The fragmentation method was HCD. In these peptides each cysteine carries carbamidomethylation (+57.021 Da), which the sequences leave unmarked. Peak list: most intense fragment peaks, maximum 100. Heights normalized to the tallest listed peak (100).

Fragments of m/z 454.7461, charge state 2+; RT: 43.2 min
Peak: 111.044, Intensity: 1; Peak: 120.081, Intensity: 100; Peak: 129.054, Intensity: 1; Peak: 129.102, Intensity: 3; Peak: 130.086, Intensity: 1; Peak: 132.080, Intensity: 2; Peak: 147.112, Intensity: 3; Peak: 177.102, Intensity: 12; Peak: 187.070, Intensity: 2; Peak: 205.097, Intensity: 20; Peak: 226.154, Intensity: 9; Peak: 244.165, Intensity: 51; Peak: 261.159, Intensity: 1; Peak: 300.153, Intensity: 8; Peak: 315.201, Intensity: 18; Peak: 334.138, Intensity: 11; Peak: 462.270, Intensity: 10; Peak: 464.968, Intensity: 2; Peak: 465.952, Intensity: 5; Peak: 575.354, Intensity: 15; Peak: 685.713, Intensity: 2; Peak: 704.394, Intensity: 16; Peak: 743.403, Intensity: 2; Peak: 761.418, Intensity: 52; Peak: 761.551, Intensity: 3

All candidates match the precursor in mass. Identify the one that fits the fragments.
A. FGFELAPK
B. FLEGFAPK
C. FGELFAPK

The answer is C.

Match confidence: 99%
Peak assignments: 120.081 is immonium F | 761.418 is y7+ | 244.165 is y2+ | 205.097 is b2+ | 315.201 is y3+ | 704.394 is y6+ | 575.354 is y5+ | 177.102 is a2+ | 334.138 is b3+ | 462.270 is y4+ | 226.154 is y2-H2O+ | 300.153 is GEL internal | 147.112 is y1+ | 129.102 is y1-H2O+ | 187.070 is GE internal | 743.403 is y7-H2O+ | 130.086 is y1-NH3+ | 261.159 is LF internal